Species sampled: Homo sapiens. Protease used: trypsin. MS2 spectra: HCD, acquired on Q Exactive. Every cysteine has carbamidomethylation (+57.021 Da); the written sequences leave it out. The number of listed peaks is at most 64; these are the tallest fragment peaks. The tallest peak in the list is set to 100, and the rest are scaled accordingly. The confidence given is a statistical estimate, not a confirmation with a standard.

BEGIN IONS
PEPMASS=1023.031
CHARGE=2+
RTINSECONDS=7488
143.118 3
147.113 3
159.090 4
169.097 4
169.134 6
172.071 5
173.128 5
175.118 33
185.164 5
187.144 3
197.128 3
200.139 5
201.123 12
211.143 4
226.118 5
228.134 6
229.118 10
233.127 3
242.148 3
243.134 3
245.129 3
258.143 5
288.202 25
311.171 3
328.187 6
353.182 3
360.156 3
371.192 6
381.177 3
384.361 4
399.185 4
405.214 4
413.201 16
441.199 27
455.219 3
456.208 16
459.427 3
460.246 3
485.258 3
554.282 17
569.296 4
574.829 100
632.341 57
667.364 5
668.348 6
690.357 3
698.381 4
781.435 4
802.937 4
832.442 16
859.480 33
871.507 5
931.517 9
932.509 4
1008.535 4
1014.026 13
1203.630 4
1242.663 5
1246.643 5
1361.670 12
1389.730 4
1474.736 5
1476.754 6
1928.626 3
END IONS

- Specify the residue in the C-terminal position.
  It is arginine (R).

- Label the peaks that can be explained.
  y1 175.118, SLG internal 258.143, y2 288.202, a4 371.192, b4-H2O 381.177, b4 399.185, GLSF internal 405.214, b5 456.208, y4 460.246, b6 569.296, y6 668.348, y7 781.435, precursor-H2O++ 1014.026, y11 1242.663, y12 1389.730, y13 1476.754

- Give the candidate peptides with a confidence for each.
  - [Gln->pyro-Glu]-QSSLGLSFFNSILAHGDLR, 0.99

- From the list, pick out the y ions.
  y1, y2, y4, y6, y7, y11, y12 and y13.

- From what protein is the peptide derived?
  VPS35 endosomal protein-sorting factor-like (VPS35L, Q7Z3J2), residues 887 to 905.

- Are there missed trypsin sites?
  No, none.